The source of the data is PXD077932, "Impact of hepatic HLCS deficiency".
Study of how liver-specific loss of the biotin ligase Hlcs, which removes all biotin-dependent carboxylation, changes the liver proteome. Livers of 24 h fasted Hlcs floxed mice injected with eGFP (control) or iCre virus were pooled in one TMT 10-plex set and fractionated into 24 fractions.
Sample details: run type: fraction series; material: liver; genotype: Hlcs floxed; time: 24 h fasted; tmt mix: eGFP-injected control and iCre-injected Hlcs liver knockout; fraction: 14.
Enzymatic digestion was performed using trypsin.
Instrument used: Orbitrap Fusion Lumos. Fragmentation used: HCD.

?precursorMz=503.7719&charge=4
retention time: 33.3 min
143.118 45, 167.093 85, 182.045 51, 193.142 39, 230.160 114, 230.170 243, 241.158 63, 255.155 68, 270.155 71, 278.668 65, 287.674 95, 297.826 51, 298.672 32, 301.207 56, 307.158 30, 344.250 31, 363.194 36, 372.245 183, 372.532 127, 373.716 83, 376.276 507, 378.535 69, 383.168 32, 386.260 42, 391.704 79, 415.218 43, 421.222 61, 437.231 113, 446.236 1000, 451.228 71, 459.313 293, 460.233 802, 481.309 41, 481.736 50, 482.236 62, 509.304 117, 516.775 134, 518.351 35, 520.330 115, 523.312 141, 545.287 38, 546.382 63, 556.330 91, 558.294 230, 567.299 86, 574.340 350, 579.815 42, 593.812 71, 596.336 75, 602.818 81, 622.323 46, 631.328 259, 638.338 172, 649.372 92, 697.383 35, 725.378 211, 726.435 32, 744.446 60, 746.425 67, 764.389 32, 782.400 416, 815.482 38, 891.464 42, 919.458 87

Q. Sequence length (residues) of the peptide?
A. Number of residues: 15.

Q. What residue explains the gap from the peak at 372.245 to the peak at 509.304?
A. The interval measures 137.059 and matches histidine (H), residue mass 137.059.

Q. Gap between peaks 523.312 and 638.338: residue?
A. Observed difference: 115.026. Matching residue: aspartate (D). Residue mass: 115.027.

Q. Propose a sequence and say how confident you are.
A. [+229.1629]-AAHSEGHITAGLDM[+15.9949]K[+229.1629] (very high)

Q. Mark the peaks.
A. 230.170 is whole tag, 255.155 is b3++, 298.672 is b4++, 301.207 is b1+, 307.158 is b7+++, 344.250 is a2+, 363.194 is b5++, 372.245 is b2+, 376.276 is y1+, 378.535 is b9+++, 391.704 is b6++, 421.222 is b11+++, 451.228 is b7-H2O++, 459.313 is y2-CH4SO+, 460.233 is b7++, 481.309 is a3+, 509.304 is b3+, 516.775 is b8++, 523.312 is y2+, 558.294 is b9-H2O++, 567.299 is b9++, 574.340 is y3-CH4SO+, 593.812 is b10-H2O++, 596.336 is b4+, 602.818 is b10++, 622.323 is b11-H2O++, 631.328 is b11++, 638.338 is y3+, 697.383 is a5+, 725.378 is b5+, 744.446 is y5-CH4SO+, 764.389 is b6-H2O+, 782.400 is b6+, 815.482 is y6-CH4SO+, 891.464 is a7+, 919.458 is b7+

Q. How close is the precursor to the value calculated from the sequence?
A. m/z calculated: 503.7713. Resulting error: +1.1 ppm.

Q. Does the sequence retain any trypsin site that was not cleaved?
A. No missed sites.

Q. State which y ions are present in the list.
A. y1, y2 and y3.